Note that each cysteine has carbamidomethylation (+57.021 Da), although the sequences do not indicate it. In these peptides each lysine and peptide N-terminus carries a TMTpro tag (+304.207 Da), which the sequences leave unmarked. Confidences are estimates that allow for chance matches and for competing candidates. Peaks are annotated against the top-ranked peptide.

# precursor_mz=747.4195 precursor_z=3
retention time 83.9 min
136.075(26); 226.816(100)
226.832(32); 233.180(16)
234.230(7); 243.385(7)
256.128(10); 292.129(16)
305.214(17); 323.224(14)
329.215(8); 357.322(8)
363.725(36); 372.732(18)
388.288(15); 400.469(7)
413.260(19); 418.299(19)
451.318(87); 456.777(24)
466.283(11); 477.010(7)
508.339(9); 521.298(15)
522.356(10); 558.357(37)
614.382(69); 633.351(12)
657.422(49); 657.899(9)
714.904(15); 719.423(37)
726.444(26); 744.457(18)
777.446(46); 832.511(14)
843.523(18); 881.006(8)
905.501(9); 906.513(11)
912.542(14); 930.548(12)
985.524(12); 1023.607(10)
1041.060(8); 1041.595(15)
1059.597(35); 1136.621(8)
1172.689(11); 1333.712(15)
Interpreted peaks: [(136.075, "imm(Y)"), (292.129, "internal YQ"), (305.214, "cleaved tag"), (451.318, "y1"), (558.357, "b3"), (614.382, "y2"), (657.422, "b4"), (726.444, "b5-H2O"), (744.457, "b5"), (777.446, "y3"), (843.523, "b6"), (905.501, "y4"), (912.542, "b7-H2O"), (930.548, "b7"), (1041.595, "b8-H2O"), (1059.597, "b8"), (1172.689, "b9")]
Proposed peptides:
#1 PGVVSVSEIYQYYK [99%]
Modified residues: only the fixed ones
Formula: C93[13C]14H164N18[15N]4O29
Error: -0.8 ppm
Matched intensity: 48%
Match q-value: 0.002
Peptide ends: one end was not made by the enzyme

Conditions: Enzyme used for proteolysis: trypsin. Instrument of acquisition: Orbitrap Fusion Lumos.